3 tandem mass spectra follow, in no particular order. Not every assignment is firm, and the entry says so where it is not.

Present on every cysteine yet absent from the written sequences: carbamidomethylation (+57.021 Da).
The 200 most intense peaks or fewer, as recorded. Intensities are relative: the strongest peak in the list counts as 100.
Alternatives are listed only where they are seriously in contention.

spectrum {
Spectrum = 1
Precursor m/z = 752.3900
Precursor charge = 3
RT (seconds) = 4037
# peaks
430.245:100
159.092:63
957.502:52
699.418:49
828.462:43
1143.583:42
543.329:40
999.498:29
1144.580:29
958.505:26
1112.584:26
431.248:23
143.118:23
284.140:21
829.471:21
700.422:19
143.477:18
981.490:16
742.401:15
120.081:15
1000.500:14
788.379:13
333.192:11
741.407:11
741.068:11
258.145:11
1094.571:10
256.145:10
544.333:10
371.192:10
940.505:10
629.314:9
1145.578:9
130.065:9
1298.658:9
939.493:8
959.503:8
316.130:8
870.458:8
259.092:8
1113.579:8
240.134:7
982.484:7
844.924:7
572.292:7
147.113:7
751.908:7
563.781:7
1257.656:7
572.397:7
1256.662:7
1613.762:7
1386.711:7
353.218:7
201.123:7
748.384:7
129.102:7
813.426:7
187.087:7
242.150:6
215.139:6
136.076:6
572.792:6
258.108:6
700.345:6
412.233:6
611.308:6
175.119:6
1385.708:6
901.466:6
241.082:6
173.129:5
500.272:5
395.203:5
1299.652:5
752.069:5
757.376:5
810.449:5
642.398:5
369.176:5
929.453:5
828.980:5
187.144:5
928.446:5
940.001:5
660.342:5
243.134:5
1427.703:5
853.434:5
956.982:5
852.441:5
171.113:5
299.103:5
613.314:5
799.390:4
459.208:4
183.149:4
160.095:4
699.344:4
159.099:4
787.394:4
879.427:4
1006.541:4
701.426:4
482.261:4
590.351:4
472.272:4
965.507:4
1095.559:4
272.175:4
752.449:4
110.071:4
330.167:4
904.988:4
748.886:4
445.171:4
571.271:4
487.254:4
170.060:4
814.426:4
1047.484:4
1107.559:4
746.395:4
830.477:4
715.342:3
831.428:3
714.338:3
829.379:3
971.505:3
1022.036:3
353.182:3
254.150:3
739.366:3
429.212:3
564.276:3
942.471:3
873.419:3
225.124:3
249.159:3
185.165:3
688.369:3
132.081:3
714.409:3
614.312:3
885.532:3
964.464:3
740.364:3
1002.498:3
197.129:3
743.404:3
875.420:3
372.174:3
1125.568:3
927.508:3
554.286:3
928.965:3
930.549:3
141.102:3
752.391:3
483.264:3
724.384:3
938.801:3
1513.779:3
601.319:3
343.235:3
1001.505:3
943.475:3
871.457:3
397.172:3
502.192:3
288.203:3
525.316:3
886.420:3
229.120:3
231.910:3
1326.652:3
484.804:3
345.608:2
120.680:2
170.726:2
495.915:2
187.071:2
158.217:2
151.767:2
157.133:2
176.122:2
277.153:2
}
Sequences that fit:
1. GLSLEEIQELWEEGVLPWK [very high, 99%]
Mods: none | Intensity explained: 71% | Neutral mass: 2254.148 Da
Annotation:
- y1-H2O, 129.10
- a2, 143.12
- y1, 147.11
- immonium W, 159.09
- immonium W isotope, 160.10
- b2, 171.11
- internal-LS-CO, 173.13
- internal-EG, 187.07
- internal-LS, 201.12
- internal-LE-CO, 215.14
- internal-LE-H2O, 225.12
- b3-H2O, 240.13
- internal-EE-H2O, 241.08
- internal-IQ, 242.15
- internal-LE, 243.13
- internal-PW-CO, 256.15
- internal-QE, 258.11
- b3, 258.15
- internal-EE, 259.09
- internal-PW, 284.14
- internal-WE, 316.13
- internal-SLE, 330.17
- y2, 333.19
- internal-EIQ-H2O, 353.18
- b4-H2O, 353.22
- internal-EIQ, 371.19
- internal-LEE, 372.17
- y3-H2O, 412.23
- internal-ELW, 429.21
- y3, 430.25
- y3 isotope, 431.25
- internal-WEE, 445.17
- internal-SLEE, 459.21
- b5-H2O, 482.26
- b5, 500.27
- internal-WEEG, 502.19
- y4-H2O, 525.32
- y4, 543.33
- y4 isotope, 544.33
- y9-NH3++, 563.78
- y9++, 572.29
- y9++ isotope, 572.79
- a6, 601.32
- b6-H2O, 611.31
- b6, 629.31
- y5, 642.40
- y6, 699.42
- y6 isotope, 700.42
- y6 2nd isotope, 701.43
- b7-H2O, 724.38
- b7, 742.40
- b7 isotope, 743.40
- y12-H2O++, 748.38
- y12-H2O++ isotope, 748.89
- precursor+++, 752.39
- y7-H2O, 810.45
- y7, 828.46
- y7 isotope, 829.47
- y7 2nd isotope, 830.48
- b8-H2O, 852.44
- b8-NH3, 853.43
- b8, 870.46
- b8 isotope, 871.46
- y8-H2O, 939.49
- y8, 957.50
- y8 isotope, 958.51
- y8 2nd isotope, 959.50
- a9, 971.51
- b9-H2O, 981.49
- b9, 999.50
- b9 isotope, 1000.50
- b9 2nd isotope, 1001.51
- b10-H2O, 1094.57
- b10-NH3, 1095.56
- b10, 1112.58
- b10 isotope, 1113.58
- y9-H2O, 1125.57
- y9, 1143.58
- y9 isotope, 1144.58
- y9 2nd isotope, 1145.58
- y10, 1256.66
- y10 isotope, 1257.66
- b11, 1298.66
- b11 isotope, 1299.65
- y11, 1385.71
- y11 isotope, 1386.71
- b12, 1427.70
- y12, 1513.78
- b14, 1613.76

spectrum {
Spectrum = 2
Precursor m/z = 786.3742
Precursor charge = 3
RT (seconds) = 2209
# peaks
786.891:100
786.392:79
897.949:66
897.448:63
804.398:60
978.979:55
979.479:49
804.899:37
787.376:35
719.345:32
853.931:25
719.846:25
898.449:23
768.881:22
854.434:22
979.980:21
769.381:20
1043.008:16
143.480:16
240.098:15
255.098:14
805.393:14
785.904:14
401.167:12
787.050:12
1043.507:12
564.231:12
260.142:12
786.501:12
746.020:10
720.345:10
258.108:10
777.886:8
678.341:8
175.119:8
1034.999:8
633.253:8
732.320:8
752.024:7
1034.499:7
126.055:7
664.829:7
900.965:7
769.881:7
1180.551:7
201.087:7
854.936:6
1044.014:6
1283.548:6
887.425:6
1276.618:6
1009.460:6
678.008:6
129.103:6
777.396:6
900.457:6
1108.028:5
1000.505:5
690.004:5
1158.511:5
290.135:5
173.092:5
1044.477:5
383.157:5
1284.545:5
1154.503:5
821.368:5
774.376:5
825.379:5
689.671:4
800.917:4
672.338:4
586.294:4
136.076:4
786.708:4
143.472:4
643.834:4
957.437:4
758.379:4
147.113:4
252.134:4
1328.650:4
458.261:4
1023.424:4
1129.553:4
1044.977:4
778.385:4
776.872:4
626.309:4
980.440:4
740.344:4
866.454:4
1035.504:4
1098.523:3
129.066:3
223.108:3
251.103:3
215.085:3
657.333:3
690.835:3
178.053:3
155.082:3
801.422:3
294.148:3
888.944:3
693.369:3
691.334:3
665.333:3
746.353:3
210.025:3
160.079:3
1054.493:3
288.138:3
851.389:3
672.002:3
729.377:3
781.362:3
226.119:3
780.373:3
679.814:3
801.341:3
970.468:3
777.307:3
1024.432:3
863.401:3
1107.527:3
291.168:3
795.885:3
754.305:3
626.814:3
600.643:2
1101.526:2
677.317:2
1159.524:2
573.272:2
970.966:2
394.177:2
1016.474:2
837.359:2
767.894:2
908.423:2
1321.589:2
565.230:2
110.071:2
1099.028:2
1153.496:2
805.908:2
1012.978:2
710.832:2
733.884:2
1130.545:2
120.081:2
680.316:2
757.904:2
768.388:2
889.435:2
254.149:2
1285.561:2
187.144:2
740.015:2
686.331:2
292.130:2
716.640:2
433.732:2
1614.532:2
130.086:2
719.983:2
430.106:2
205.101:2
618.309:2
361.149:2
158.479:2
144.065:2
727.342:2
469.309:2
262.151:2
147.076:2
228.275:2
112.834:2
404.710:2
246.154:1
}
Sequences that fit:
1. [Acetyl]-TEQYSVAVGEAANEHETAPRR [very high, 99%]
Mods: acetylation on the N-terminus | Intensity explained: 53% | Neutral mass: 2356.101 Da
Annotation:
- immonium H, 110.07
- immonium Y, 136.08
- b1, 144.07
- internal-TA-H2O, 155.08
- internal-TA, 173.09
- y1, 175.12
- internal-EA, 201.09
- internal-YS-CO, 223.11
- internal-EQ-H2O, 240.10
- internal-YS, 251.10
- b2-H2O, 255.10
- internal-EQ, 258.11
- internal-QY, 292.13
- b3-H2O, 383.16
- b3, 401.17
- y7++, 433.73
- b4, 564.23
- b4 isotope, 565.23
- y11++, 626.31
- y11++ isotope, 626.81
- b5-H2O, 633.25
- y12++, 690.84
- y12++ isotope, 691.33
- y13-NH3++, 710.83
- y13++, 719.35
- y13++ isotope, 719.85
- y13++ 2nd isotope, 720.35
- b6-H2O, 732.32
- y14++, 768.88
- y14++ isotope, 769.38
- y14++ 2nd isotope, 769.88
- precursor-H2O+++, 780.37
- y15-NH3++, 795.89
- y15++, 804.40
- y15++ isotope, 804.90
- b7, 821.37
- y16++, 853.93
- y16++ isotope, 854.43
- y16++ 2nd isotope, 854.94
- y7, 866.45
- y17++, 897.45
- y17++ isotope, 897.95
- y17++ 2nd isotope, 898.45
- y18-NH3++, 970.47
- y18-NH3++ isotope, 970.97
- y18++, 978.98
- y18++ isotope, 979.48
- y18++ 2nd isotope, 979.98
- y19-NH3++, 1034.50
- y19-NH3++ isotope, 1035.00
- y19-NH3++ 2nd isotope, 1035.50
- y19++, 1043.01
- y19++ isotope, 1043.51
- y19++ 2nd isotope, 1044.01
- y20-H2O++, 1098.52
- y20-H2O++ isotope, 1099.03
- y20++, 1107.53
- y20++ isotope, 1108.03

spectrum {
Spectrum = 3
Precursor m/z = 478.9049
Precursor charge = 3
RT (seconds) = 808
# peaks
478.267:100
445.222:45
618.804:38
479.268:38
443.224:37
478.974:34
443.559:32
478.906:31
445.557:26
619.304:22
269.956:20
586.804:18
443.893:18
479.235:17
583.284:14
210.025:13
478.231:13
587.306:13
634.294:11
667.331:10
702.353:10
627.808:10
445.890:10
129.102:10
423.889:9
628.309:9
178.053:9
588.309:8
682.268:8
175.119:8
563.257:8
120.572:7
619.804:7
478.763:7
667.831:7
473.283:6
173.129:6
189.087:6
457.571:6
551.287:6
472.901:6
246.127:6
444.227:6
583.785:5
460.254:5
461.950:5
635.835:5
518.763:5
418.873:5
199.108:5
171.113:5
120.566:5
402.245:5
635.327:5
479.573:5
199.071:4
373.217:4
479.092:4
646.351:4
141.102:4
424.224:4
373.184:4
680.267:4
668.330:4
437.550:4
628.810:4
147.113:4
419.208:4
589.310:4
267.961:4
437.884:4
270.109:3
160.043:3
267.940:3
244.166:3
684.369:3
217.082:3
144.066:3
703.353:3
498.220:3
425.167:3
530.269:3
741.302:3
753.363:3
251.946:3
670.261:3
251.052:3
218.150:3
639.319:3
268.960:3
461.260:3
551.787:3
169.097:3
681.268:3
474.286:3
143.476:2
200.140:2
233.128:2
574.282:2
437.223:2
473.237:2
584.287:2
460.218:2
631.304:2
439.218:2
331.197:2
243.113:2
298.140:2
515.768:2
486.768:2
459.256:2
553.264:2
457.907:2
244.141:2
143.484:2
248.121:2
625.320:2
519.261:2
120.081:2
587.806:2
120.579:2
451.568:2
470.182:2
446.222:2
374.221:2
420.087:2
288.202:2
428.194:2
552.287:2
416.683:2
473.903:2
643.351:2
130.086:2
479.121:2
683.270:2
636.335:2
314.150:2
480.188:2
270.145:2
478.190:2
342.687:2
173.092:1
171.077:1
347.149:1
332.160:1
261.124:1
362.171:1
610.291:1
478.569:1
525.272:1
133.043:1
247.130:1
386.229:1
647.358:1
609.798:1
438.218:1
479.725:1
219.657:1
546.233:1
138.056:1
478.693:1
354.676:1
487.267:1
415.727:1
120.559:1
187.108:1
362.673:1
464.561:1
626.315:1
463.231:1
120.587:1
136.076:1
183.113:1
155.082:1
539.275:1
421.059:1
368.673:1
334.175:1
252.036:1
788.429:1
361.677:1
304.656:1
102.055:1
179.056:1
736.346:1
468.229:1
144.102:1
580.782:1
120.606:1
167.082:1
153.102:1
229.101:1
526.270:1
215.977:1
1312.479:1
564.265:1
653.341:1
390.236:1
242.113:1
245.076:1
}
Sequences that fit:
1. TPAEM[Oxidation]SRPATTTR [moderate, 75%]
Neutral mass: 1433.693 Da
Annotation:
- immonium E, 102.06
- a2, 171.11
- y1, 175.12
- b2, 199.11
- b3, 270.15
- y12+++, 445.22
- y12+++ isotope, 445.56
- y12+++ 2nd isotope, 445.89
- y12+++ 3rd isotope, 446.22
- precursor-CH4SO+++, 457.57
- precursor-CH4SO+++ isotope, 457.91
- y4-H2O, 460.25
- y4-H2O isotope, 461.26
- precursor-H2O+++, 472.90
- precursor-H2O+++ isotope, 473.24
- precursor+++, 478.91
- y9-CH4SO++, 486.77
- y9-CH4SO++ isotope, 487.27
- y9++, 518.76
- y9++ isotope, 519.26
- y10-CH4SO++, 551.29
- y10-CH4SO++ isotope, 551.79
- y10-CH4SO++ 2nd isotope, 552.29
- y10-H2O++, 574.28
- y10++, 583.28
- y10++ isotope, 583.79
- y10++ 2nd isotope, 584.29
- y11-CH4SO++, 586.80
- y11-CH4SO++ isotope, 587.31
- y11-CH4SO++ 2nd isotope, 587.81
- y11-H2O++, 609.80
- y11-NH3++, 610.29
- y11++, 618.80
- y11++ isotope, 619.30
- y11++ 2nd isotope, 619.80
- y12-CH4SO++, 635.33
- y6, 646.35
- y6 isotope, 647.36
- y12++, 667.33
- y12++ isotope, 667.83
- y12++ 2nd isotope, 668.33

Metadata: Enzyme: trypsin. Measurements were performed with Orbitrap Ascend as the instrument.